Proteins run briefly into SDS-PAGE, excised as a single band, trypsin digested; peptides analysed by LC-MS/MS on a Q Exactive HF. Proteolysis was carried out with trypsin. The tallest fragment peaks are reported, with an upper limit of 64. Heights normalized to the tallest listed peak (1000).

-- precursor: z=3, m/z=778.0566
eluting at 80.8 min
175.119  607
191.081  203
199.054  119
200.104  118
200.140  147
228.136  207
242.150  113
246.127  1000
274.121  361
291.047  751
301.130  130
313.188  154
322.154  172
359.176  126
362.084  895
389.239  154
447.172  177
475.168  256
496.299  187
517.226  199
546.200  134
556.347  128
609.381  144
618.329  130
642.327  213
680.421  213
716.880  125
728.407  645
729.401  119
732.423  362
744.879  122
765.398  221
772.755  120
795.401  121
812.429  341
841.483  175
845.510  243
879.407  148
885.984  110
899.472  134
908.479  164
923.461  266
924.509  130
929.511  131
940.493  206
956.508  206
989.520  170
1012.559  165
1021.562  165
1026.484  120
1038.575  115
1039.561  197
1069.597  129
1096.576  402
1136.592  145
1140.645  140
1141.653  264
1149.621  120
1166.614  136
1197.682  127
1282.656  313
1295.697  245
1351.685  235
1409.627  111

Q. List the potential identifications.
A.
- C[Pyro-carbamidomethyl]M[Oxidation]ALAQLLHEQNFPAIAIHR (0.90)

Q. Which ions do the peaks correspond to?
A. y1 = 175.119; b2 = 291.047; internal LAQ = 313.188; b3 = 362.084; y7++ = 389.239; a4 = 447.172; b4 = 475.168; y4 = 496.299; b5 = 546.200; y5 = 609.381; y6 = 680.421; y12++ = 716.880; y16++ = 929.511; y18-H2O++ = 1012.559; y18++ = 1021.562; y9 = 1038.575; y10-NH3 = 1149.621; y11 = 1295.697